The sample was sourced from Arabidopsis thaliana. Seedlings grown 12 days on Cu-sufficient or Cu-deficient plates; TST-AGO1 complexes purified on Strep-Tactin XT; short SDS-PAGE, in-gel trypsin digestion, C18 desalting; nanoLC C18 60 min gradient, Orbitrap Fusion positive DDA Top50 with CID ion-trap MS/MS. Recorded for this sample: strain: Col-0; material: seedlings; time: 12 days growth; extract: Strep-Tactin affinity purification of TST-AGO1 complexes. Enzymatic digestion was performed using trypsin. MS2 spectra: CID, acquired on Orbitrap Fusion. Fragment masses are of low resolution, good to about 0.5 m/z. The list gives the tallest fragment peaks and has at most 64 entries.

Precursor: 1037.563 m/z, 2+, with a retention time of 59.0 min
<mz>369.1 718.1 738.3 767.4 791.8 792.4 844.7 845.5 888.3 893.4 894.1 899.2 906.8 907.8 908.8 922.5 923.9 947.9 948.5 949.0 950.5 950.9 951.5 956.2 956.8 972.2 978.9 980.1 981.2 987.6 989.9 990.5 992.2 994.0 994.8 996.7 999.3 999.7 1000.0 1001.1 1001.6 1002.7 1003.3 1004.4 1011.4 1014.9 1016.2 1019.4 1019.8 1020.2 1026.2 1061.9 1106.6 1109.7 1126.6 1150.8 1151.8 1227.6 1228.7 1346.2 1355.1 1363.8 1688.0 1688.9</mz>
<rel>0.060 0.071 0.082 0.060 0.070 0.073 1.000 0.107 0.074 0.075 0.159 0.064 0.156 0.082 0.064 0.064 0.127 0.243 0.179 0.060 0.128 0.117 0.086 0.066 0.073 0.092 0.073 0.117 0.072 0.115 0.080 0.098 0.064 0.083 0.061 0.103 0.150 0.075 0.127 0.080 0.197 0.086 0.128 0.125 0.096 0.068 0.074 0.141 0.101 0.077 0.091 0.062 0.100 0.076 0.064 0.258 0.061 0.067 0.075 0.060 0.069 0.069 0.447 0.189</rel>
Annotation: y8 (950.5), y10 (1150.8), y12 (1363.8), y15 (1688.0), y15^2 (844.7), y16^2 (894.1), y18^2 (994.0), b4-H2O (369.1), b9-H2O (906.8), b11-H2O (1106.6), b10-H2O or y9-H2O (1019.8), b9-H2O+i (907.8), y10+i (1151.8), y15+i (1688.9)
Hits:
1. SVTVPINNVISPSYEEVVK, 0.90
Modifications: none
Formula: C93H152N22O31
Theoretical neutral mass: 2073.0994 Da
Matched intensity: 39%
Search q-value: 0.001
Neutral mass: 2073.111 Da
Order taken from the database: V2-T3, P5-N7, N8-V9, I10-S11, P12-K19